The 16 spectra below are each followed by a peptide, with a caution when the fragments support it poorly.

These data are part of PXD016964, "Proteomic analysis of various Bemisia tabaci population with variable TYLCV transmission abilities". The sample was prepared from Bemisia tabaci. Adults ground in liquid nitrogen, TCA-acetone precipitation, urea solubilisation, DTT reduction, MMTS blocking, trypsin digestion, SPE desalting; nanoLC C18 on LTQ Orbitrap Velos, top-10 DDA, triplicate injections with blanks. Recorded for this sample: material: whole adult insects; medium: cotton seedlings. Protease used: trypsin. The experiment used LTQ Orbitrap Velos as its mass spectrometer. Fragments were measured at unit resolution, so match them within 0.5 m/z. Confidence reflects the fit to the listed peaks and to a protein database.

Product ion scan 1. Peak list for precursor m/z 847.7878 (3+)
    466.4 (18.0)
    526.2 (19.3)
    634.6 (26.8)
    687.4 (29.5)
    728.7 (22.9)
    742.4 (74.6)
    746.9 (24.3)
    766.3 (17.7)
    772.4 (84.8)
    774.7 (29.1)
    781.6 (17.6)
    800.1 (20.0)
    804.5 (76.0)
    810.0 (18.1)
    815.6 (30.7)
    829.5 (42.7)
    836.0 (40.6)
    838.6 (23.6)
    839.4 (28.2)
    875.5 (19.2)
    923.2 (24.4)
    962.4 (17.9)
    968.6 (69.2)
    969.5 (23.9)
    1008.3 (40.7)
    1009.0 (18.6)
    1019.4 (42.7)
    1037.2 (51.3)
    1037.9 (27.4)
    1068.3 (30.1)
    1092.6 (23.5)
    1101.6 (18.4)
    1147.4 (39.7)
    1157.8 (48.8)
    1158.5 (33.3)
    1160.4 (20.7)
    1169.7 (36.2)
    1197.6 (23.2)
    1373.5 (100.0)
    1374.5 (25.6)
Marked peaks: y4 at 526.2 | y9 at 1160.4 | y17^2 at 1037.2 | y19^2 +IQ at 1157.8 | y19^3 at 772.4 | y20^3 +I at 810.0 | b6 at 742.4 | b11^2 at 634.6 | b17^2 at 1008.3 | b20^2 +SYE at 1197.6 | b7-17 at 838.6 | b8 or y16^2 at 968.6
Call: LIIQHHIILGEINNYKDSYEK selected as M+1
Match probability: 85%
Alternative assignments: none found
Matched intensity: 36% | Neutral mass: 2540.342 Da (M+1 peak) | Order not fixed by the main ion series: I3-Q4, I7-E11, N13-D17, S18-E20

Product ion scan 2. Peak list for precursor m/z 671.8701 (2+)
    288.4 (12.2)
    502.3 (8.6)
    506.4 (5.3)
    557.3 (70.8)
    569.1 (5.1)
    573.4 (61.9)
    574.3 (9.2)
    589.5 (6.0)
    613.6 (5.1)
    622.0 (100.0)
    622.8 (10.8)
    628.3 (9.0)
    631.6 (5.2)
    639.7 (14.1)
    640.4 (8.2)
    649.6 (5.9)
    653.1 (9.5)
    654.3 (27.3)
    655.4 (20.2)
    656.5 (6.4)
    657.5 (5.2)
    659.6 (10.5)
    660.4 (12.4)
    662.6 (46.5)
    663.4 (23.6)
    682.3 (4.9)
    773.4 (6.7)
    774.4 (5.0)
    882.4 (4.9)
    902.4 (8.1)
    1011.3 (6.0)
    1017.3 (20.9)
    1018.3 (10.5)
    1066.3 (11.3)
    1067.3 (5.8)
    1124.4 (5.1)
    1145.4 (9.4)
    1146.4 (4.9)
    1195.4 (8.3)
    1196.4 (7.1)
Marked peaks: y6 at 660.4 | y7 +I at 773.4 | y8 +E at 902.4 | y9 +D at 1017.3 | y10 +K at 1145.4 | y10^2 at 573.4 | y11^2 +P at 622.0 | b5 at 569.1 | b6 +I at 682.3 | b8 +AE at 882.4 | b9 +E at 1011.3 | b10 +I at 1124.4 | b11 +A at 1195.4 | a6 at 654.3 | precursor-18^2 at 662.6 | y9 13C at 1018.3 | y10 13C at 1146.4 | b11 13C at 1196.4
Call: VPKDEIAEEIAK selected as M+1
Match probability: 99%
Alternative assignments: none found
Matched intensity: 57% | Neutral mass: 1341.726 Da (M+1 peak) | Order not fixed by the main ion series: A7-E8

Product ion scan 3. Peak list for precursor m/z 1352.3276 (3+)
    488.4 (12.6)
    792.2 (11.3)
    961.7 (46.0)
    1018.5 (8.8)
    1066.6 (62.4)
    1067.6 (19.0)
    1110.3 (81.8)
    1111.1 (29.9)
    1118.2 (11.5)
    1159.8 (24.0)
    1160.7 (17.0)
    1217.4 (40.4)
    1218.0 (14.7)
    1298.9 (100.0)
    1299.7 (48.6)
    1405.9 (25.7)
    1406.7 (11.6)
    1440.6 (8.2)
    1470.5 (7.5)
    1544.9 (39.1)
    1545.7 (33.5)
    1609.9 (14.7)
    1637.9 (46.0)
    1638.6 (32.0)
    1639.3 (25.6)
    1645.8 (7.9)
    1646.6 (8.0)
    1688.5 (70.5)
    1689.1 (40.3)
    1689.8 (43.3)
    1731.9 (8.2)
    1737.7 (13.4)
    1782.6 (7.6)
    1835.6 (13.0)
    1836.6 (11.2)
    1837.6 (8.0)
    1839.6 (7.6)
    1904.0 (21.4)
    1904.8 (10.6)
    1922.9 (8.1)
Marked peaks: y4 at 488.4 | y13^2 at 792.2 | y17^2 at 1018.5 | y18^2 +P at 1066.6 | y19^2 +S at 1110.3 | y20^2 +V at 1159.8 | y21^2 +D at 1217.4 | y22^2 +Y at 1298.9 | y24^2 +TL at 1405.9 | y25^2 +E at 1470.5 | y26^2 +C(mmts) at 1544.9 | y28^2 +GE at 1637.9 | y29^2 +T at 1688.5 | y30^2 +V at 1737.7 | b16 at 1835.6 | b17 +S at 1922.9 | b13-18 at 1440.6 | b17^2 or y16^2 at 961.7 | b16 13C at 1836.6
Call: TM(ox)EDSVTGEC(mmts)ETLYDVSPLPEITLQTRPWLVPFPK selected as M+1
Match probability: 90%
Alternative assignments: none found
Matched intensity: 60% | Neutral mass: 4053.961 Da (M+1 peak) | Order not fixed by the main ion series: T1-S5, G8-E9, T12-L13, L19-I22, T23-V31, P32-K35

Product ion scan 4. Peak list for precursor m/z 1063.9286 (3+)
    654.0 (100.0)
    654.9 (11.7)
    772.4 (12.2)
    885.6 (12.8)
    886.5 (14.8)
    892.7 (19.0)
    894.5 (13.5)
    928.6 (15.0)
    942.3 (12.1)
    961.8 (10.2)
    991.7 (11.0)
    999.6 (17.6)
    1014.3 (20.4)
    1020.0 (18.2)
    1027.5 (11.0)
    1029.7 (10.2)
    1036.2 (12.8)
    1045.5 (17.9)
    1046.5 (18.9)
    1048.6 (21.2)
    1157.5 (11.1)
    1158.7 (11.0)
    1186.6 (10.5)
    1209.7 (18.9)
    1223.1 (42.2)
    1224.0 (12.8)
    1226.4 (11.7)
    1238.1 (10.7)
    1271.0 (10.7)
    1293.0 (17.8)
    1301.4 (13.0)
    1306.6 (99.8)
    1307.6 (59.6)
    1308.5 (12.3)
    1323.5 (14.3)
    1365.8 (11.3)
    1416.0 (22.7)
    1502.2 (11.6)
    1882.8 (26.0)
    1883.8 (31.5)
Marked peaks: y7 at 772.4 | y8 +N at 886.5 | y9 +L at 999.6 | y11 +PI at 1209.7 | y12 +P at 1306.6 | y12^2 at 654.0 | y18^2 at 991.7 | y29^2 at 1502.2 | b10 at 894.5 | b18^2 at 885.6 | b19 +L at 1882.8 | b19^2 at 942.3 | b26^2 at 1301.4 | b27^2 +E at 1365.8 | y12 13C at 1307.6 | b19 13C at 1883.8
Call: GKVVAVIGAVVDVQFDGDLPPILNALEVANR selected as M+1
Match probability: 90%
Alternative assignments: none found
Matched intensity: 55% | Neutral mass: 3188.764 Da (M+1 peak) | Order not fixed by the main ion series: G1-K2, V3-V10, V11-V13, Q14-D18, P21-I22, A25-L26, V28-R31

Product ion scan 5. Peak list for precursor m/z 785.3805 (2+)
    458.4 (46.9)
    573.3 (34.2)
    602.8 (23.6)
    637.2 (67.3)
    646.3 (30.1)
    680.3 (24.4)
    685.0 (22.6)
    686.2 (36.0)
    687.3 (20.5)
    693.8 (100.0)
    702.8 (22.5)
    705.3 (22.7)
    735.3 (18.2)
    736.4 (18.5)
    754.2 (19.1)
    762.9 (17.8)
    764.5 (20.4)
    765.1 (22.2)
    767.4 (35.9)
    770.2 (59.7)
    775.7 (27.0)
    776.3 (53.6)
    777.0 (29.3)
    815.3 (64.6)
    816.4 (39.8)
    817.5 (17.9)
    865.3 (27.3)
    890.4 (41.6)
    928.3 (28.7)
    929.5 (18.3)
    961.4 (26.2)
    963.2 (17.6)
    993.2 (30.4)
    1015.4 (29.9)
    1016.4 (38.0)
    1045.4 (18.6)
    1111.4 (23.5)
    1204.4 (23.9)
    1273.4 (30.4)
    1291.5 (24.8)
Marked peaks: y7 at 680.3 | y9 +GQ at 865.3 | b7 at 705.3 | b9 +GQ at 890.4 | b10 +A at 961.4 | b13 +GDA at 1204.4 | b14 +S at 1291.5 | precursor-18^2 at 776.3
Call: YVAGSVQGQAGDASLF
Match probability: 90%
Alternative assignments: none found
Matched intensity: 19% | Neutral mass: 1568.746 Da | Order not fixed by the main ion series: Y1-Q7, G8-Q9, G11-A13, L15-F16

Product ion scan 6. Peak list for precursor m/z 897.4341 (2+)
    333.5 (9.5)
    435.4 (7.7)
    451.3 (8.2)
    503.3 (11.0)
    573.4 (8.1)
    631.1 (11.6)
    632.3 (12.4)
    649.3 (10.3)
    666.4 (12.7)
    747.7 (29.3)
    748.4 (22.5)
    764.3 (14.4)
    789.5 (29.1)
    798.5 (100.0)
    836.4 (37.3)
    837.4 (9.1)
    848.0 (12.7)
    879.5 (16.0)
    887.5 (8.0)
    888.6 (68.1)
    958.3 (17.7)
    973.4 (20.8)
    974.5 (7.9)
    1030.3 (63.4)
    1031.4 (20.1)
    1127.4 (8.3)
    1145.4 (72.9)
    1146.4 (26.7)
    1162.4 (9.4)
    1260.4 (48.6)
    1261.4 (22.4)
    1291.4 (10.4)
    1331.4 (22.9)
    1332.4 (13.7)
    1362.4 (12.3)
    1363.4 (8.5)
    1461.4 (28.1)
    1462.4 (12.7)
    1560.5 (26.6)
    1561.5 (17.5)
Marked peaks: y5 at 503.3 | y6 +E at 632.3 | y8 +GF at 836.4 | y9 +H at 973.4 | y10 +G at 1030.3 | y11 +N(deam) at 1145.4 | y11^2 at 573.4 | y12 +D at 1260.4 | y13 +A at 1331.4 | y13^2 at 666.4 | y14^2 +Y at 747.7 | y15^2 +T at 798.5 | y16^2 +V at 848.0 | b6 at 649.3 | b7 +N(deam) at 764.3 | b9 +GH at 958.3 | b11 +GF at 1162.4 | b12 +E at 1291.4 | b13 +A at 1362.4 | b14 +V at 1461.4 | b15 +V at 1560.5 | y11-18 at 1127.4 | b6-18 at 631.1 | a4 at 435.4 | precursor-18^2 at 888.6 | y8 13C at 837.4 | y9 13C at 974.5 | y10 13C at 1031.4 | y11 13C at 1146.4 | y12 13C at 1261.4 | y13 13C at 1332.4 | b13 13C at 1363.4 | b14 13C at 1462.4 | b15 13C at 1561.5
Call: VVTYADN(deam)GHGFEAVVSK
Match probability: 98%
Alternative assignments: none found
Matched intensity: 90% | Neutral mass: 1792.854 Da | Order not fixed by the main ion series: G10-F11, S16-K17

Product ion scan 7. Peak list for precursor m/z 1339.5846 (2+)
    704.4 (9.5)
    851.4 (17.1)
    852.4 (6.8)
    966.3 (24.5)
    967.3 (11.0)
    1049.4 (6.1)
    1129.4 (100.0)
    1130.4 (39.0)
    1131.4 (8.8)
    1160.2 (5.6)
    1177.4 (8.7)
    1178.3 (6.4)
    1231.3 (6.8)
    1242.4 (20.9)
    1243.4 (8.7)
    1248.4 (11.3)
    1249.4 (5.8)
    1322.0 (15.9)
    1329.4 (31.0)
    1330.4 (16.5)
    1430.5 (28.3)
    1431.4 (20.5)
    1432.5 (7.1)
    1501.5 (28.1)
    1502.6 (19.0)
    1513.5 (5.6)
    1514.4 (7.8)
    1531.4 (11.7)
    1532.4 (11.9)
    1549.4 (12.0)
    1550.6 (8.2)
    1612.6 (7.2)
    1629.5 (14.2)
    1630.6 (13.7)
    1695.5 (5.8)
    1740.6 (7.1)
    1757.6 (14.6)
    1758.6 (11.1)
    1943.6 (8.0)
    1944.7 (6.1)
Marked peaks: y6 at 704.4 | y7 +F at 851.4 | y8 +D at 966.3 | y9 +Y at 1129.4 | y10 +I at 1242.4 | y11 +S at 1329.4 | y12 +T at 1430.5 | y13 +A at 1501.5 | y14 +Q at 1629.5 | y15 +Q at 1757.6 | y16 +W at 1943.6 | b8 at 1049.4 | b9 +Q at 1177.4 | b10 +A at 1248.4 | b13 +TSI at 1549.4 | y14-17 at 1612.6 | y15-17 at 1740.6 | b9-17 at 1160.2 | b10-17 at 1231.3 | b13-18 at 1531.4 | b14-17 at 1695.5 | y7 13C at 852.4 | y8 13C at 967.3 | y9 13C at 1130.4 | b9 13C at 1178.3 | y10 13C at 1243.4 | b10 13C at 1249.4 | y12 13C at 1431.4 | y13 13C at 1502.6 | b13-18 13C at 1532.4 | b13 13C at 1550.6 | y14 13C at 1630.6 | y15 13C at 1758.6 | y16 13C at 1944.7
Call: FDQDNDWQQATSIYDFTAEDIR
Match probability: 99%
Alternative assignments: none found
Matched intensity: 90% | Neutral mass: 2677.155 Da | Order not fixed by the main ion series: F1-D6, T17-R22

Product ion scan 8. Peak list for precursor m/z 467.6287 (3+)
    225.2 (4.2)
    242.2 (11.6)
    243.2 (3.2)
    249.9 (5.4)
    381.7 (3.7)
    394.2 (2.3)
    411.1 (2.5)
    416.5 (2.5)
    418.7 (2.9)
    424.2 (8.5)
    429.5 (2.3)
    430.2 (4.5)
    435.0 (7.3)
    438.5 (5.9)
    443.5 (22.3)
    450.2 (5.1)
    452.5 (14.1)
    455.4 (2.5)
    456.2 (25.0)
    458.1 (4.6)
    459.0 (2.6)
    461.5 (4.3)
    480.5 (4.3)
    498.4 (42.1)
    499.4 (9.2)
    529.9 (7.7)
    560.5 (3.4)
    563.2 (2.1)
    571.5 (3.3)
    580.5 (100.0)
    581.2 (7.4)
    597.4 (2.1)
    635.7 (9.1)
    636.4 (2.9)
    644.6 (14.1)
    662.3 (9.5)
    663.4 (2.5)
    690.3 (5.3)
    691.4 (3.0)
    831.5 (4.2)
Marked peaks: y4 at 498.4 | y5 +V at 597.4 | y7 +PH at 831.5 | y7^2 at 416.5 | y9^2 +VK at 529.9 | y10^2 +T at 580.5 | y11^2 +Q at 644.6 | b2 +IQ at 242.2 | b8^2 at 452.5 | y11-18^2 at 635.7 | b2-17 at 225.2 | b8-18^2 at 443.5 | b4-18 or y11-18^3 at 424.2 | y4 13C at 499.4
Call: IQTVKPHVPLIR
Match probability: 99%
Alternative assignments: none found
Matched intensity: 66% | Neutral mass: 1399.864 Da | Order not fixed by the main ion series: V4-K5, P6-H7, P9-R12

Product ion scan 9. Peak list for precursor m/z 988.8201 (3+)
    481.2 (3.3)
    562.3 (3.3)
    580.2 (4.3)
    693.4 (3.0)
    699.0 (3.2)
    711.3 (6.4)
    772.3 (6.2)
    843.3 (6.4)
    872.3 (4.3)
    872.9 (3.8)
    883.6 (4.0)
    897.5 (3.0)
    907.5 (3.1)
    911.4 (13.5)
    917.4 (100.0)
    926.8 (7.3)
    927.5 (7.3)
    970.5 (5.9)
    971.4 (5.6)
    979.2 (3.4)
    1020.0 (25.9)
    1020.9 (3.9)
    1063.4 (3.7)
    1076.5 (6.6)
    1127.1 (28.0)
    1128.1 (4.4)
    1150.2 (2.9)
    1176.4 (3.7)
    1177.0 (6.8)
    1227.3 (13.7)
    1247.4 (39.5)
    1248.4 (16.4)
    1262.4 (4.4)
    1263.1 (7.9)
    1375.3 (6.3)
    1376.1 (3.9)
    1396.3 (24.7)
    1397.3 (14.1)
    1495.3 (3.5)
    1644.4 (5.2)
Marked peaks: y8 at 897.5 | y16^2 at 883.6 | y18^2 +WS at 1020.0 | y19^2 +I at 1076.5 | y20^2 +T at 1127.1 | y22^2 +TV at 1227.3 | y25^2 +PQA at 1375.3 | y25^3 at 917.4 | b7 at 711.3 | y25-18^3 at 911.4 | b7-18 at 693.4 | b9-18 at 907.5
Call: VDPQATVTIWSSDSNQAHEPPVNIVMK selected as M+1
Match probability: 85%
Alternative assignments: none found
Matched intensity: 51% | Neutral mass: 2963.438 Da (M+1 peak) | Order not fixed by the main ion series: V1-D2, P3-A5, T6-V7, W10-S11, S12-E19, P20-K27

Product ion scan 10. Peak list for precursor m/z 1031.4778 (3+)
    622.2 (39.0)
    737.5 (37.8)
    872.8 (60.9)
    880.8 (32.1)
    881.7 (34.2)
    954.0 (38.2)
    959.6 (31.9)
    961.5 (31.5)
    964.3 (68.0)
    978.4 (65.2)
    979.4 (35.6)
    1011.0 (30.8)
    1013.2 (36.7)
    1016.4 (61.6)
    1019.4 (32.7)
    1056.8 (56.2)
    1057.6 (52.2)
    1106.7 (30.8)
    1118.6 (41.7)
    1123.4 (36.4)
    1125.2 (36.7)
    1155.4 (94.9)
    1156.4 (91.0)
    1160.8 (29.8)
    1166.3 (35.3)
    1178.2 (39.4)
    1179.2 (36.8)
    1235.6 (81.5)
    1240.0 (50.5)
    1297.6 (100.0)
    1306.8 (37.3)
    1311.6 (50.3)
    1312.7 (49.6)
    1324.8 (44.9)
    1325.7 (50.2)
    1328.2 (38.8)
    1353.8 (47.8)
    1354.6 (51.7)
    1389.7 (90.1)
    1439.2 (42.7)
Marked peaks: y5 at 622.2 | y8 +DQI at 978.4 | y10 +GM at 1166.3 | y16^2 at 961.5 | y19^2 +GEQ at 1118.6 | y21^2 +DQ at 1240.0 | y22^2 +D at 1297.6 | y23^2 +L at 1354.6 | y24^2 +A at 1389.7 | y25^2 +V at 1439.2 | b22^2 at 1235.6 | b24^2 +NA at 1328.2 | y8 13C at 979.4
Call: TLVALDDQGEQLDRIEEGMDQINADM(ox)R selected as M+1
Match probability: 90%
Alternative assignments: none found
Matched intensity: 36% | Neutral mass: 3091.412 Da (M+1 peak) | Order not fixed by the main ion series: T1-L2, D7-Q8, G9-Q11, L12-E17, G18-M19, D20-I22, N23-A24, D25-R27

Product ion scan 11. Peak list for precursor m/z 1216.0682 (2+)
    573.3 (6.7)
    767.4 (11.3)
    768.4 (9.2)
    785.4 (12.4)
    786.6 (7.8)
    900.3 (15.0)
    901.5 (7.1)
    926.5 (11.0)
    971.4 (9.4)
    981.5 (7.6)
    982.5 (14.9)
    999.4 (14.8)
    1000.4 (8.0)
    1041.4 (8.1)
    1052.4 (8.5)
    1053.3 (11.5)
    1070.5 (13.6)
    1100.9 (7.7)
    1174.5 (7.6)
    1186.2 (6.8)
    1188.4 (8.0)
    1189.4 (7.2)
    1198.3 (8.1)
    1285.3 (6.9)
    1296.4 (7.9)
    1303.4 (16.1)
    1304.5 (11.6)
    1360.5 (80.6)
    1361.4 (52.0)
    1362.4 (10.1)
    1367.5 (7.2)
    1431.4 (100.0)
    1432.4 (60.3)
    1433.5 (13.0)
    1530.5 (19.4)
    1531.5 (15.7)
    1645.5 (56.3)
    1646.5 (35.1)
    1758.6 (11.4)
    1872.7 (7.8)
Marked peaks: y7 at 926.5 | y8 +D at 1041.4 | y9 +M(ox) at 1188.4 | y10 +D at 1303.4 | y11 +G at 1360.5 | y12 +A at 1431.4 | y13 +V at 1530.5 | y14 +D at 1645.5 | y15 +I at 1758.6 | y16 +N at 1872.7 | b7 at 785.4 | b8 +D at 900.3 | b9 +V at 999.4 | b10 +A at 1070.5 | y10-18 at 1285.3 | b7-18 at 767.4 | b9-18 at 981.5 | b9-17 at 982.5 | b10-18 at 1052.4 | b10-17 at 1053.3 | a9 at 971.4 | b7 13C at 786.6 | b8 13C at 901.5 | b9 13C at 1000.4 | y9 13C at 1189.4 | y10 13C at 1304.5 | y11 13C at 1361.4 | y12 13C at 1432.4 | y13 13C at 1531.5 | y14 13C at 1646.5
Call: LVTDENIDVAGDM(ox)DNFYEILK selected as M+1
Match probability: 95%
Alternative assignments: none found
Matched intensity: 89% | Neutral mass: 2430.122 Da (M+1 peak) | Order not fixed by the main ion series: L1-E5, N15-K21

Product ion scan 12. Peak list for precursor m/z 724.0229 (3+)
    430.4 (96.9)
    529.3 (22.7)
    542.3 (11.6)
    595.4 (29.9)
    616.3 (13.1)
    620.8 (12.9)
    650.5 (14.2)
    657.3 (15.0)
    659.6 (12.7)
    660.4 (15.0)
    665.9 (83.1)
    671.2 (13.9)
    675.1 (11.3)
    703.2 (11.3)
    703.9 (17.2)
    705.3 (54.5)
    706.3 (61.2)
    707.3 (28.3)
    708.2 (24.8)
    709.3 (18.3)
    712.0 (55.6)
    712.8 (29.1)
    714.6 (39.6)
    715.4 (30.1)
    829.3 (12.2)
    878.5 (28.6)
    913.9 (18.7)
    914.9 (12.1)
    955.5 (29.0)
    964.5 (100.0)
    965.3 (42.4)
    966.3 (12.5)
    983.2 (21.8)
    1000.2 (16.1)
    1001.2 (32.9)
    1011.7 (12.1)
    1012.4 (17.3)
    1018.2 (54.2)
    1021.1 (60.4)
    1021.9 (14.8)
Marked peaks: y4 at 542.3 | y7 +TGE at 829.3 | y15^2 at 878.5 | y16^2 +A at 913.9 | y17^2 +T at 964.5 | y18^2 +I at 1021.1 | b18^3 at 665.9 | y5 or b12^2 at 671.2
Call: KITATETTEVEHTGETHER selected as M+1
Match probability: 99%
Alternative assignments: none found
Matched intensity: 27% | Neutral mass: 2169.047 Da (M+1 peak) | Order not fixed by the main ion series: T5-H12, T13-E15, T16-E18

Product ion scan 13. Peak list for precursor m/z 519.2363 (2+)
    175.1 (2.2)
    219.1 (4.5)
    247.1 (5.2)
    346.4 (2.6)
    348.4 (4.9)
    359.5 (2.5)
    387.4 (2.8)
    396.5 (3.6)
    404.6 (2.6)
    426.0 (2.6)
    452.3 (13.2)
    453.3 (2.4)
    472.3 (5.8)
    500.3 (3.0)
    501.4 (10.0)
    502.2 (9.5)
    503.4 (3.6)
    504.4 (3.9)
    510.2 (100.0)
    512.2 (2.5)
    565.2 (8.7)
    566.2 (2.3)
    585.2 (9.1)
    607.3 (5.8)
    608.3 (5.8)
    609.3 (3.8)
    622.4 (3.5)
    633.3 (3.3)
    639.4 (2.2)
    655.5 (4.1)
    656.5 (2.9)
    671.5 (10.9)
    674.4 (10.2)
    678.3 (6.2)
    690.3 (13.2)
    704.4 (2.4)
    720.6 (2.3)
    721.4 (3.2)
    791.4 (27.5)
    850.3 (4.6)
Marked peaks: y1 +R at 175.1 | y3 +C(mmts)Q at 452.3 | y4 +I at 565.2 | y5 +L at 678.3 | y7 +GD at 850.3 | b5 at 472.3 | b6 +I at 585.2 | precursor-18^2 at 510.2 | y3 13C at 453.3 | y4 13C at 566.2
Call: DAGDLIC(mmts)QR selected as M+1
Match probability: 80%
Alternative assignments: DMTGDPFVR, 5%
Another sequence also explains some of the peaks.
Neutral mass: 1036.458 Da (M+1 peak)

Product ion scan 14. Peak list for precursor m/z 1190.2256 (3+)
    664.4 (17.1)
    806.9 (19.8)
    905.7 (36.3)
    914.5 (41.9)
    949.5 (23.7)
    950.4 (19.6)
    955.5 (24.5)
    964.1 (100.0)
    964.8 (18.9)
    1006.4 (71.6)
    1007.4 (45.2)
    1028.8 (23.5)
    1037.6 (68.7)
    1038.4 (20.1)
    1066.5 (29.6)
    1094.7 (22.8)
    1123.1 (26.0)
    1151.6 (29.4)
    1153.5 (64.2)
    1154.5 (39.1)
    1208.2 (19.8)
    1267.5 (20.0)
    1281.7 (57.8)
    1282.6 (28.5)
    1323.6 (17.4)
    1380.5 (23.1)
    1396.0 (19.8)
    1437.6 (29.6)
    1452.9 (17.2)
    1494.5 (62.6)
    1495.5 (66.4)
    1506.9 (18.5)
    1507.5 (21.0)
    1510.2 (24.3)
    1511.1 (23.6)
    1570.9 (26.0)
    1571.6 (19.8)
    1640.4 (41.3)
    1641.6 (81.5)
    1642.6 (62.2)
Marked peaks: y6 at 664.4 | y9 +GLD at 949.5 | y10 +G at 1006.4 | y11 +F at 1153.5 | y13 +GL at 1323.6 | y14 +G at 1380.5 | y15 +G at 1437.6 | y16 +G at 1494.5 | y17 +F at 1641.6 | y30^2 at 1506.9 | y32^2 +GA at 1570.9 | b16^2 at 806.9 | b18^2 +SQ at 914.5 | b19^2 +V at 964.1 | b20^2 +F at 1037.6 | b22^2 +GG at 1094.7 | b23^2 +G at 1123.1 | b24^2 +G at 1151.6 | b25^2 +L at 1208.2 | b26^2 +F at 1281.7 | b30^2 at 1452.9 | b31^2 +D at 1510.2 | b33^2 +FL at 1640.4 | y10 13C at 1007.4 | y11 13C at 1154.5 | y16 13C at 1495.5 | y17 13C at 1642.6
Call: GLQEGAGSHAASHDFFSQVFGGGGLFGGLDDFLGGR selected as M+1
Match probability: 90%
Alternative assignments: none found
Matched intensity: 79% | Neutral mass: 3567.655 Da (M+1 peak) | Order not fixed by the main ion series: G1-E4, G5-A6, G7-F16, S17-Q18, G28-D30, F32-L33, G34-R36

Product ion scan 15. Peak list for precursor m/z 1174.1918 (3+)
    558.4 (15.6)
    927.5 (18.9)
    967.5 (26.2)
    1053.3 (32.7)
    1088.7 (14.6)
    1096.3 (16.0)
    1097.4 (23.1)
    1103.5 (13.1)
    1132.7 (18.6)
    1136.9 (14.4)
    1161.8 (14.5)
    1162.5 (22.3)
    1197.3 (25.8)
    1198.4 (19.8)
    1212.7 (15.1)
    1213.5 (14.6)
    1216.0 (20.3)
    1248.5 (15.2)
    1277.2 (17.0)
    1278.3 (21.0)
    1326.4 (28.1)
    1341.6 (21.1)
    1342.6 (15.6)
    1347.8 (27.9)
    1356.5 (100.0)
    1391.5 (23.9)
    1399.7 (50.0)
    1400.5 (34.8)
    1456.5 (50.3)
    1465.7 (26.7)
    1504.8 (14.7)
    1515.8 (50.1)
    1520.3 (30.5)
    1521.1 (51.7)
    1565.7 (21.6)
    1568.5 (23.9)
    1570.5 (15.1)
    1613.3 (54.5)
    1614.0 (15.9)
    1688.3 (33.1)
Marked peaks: y9 at 1096.3 | y10 +T at 1197.3 | y11 +E at 1326.4 | y13 +EL at 1568.5 | y20^2 at 1136.9 | y24^2 at 1356.5 | y25^2 +S at 1399.7 | y27^2 +TM at 1515.8 | b12 at 1248.5 | b21^2 at 1097.4 | b22^2 +E at 1162.5 | b23^2 +T at 1212.7 | b24^2 +E at 1277.2 | b25^2 +E at 1341.6 | b28^2 +DLE at 1520.3 | y8 or b19-18^2 at 967.5 | y10 13C at 1198.4
Call: AGVYVTMSPEGRPSGEAYVELETEEDLENAC(mmts)K selected as M+1
Match probability: 60%
Alternative assignments: none found
Neutral mass: 3519.554 Da (M+1 peak)

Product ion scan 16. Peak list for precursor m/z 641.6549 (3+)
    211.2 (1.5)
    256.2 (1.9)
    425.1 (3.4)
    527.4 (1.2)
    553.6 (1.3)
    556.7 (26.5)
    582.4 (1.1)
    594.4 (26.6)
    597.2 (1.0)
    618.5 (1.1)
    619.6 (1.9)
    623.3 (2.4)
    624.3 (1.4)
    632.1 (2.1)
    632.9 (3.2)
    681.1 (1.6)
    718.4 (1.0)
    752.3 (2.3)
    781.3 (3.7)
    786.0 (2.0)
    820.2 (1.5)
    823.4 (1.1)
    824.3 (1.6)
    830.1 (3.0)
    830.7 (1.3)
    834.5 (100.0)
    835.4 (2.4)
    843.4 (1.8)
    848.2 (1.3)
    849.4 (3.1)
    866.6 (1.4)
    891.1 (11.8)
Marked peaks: y8 at 849.4 | y14^2 at 786.0 | y15^2 +P at 834.5 | y15^3 at 556.7 | y16^2 +L at 891.1 | y16^3 at 594.4
Call: AALPDYEEANN(deam)KGALAFK
Match probability: 55%
Alternative assignments: AALPDYEEAN(deam)NKGALAFK, 25%
Same sequence; the site is what is uncertain.
Neutral mass: 1921.943 Da